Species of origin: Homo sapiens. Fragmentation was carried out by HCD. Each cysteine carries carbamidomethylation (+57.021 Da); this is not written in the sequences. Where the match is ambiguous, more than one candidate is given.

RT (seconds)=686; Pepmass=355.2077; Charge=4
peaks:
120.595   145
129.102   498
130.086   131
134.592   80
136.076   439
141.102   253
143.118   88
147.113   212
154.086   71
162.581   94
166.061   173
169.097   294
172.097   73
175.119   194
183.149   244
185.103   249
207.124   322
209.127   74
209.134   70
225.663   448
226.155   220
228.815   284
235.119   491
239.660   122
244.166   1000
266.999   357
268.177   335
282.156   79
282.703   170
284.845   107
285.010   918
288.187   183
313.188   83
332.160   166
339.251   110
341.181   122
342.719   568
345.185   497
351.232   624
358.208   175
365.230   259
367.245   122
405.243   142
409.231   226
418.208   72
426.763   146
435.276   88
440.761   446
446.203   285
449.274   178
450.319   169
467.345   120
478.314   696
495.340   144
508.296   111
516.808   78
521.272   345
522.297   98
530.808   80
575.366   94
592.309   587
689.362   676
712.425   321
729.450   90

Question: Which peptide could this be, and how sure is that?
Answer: KRPIPHPAYNPK (confidence 99%)

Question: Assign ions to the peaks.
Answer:
| m/z | ion |
|---|---|
| 147.113 | y1 |
| 244.166 | y2 |
| 358.208 | y3 |
| 521.272 | y4 |
| 592.309 | y5 |
| 689.362 | y6 |
| 345.185 | y6++ |
| 495.340 | b4 |
| 729.450 | b6 |
| 365.230 | b6++ |
| 449.274 | b8++ |
| 530.808 | b9++ |
| 129.102 | y1-H2O |
| 130.086 | y1-NH3 |
| 226.155 | y2-H2O |
| 341.181 | y3-NH3 |
| 268.177 | b2-NH3 |
| 134.592 | b2-NH3++ |
| 478.314 | b4-NH3 |
| 239.660 | b4-NH3++ |
| 575.366 | b5-NH3 |
| 288.187 | b5-NH3++ |
| 712.425 | b6-NH3 |
| 405.243 | b7-NH3++ |
| 440.761 | b8-NH3++ |
| 522.297 | b9-NH3++ |
| 467.345 | a4 |
| 141.102 | PA-CO internal |
| 169.097 | PA internal |
| 207.124 | PH-CO internal |
| 235.119 | PH internal |
| 332.160 | PAY internal |
| 367.245 | RPI internal |
| 446.203 | PAYN internal |
| 136.076 | Imm-Y |

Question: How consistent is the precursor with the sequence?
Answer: The expected m/z is 355.2070, making the error +1.9 ppm.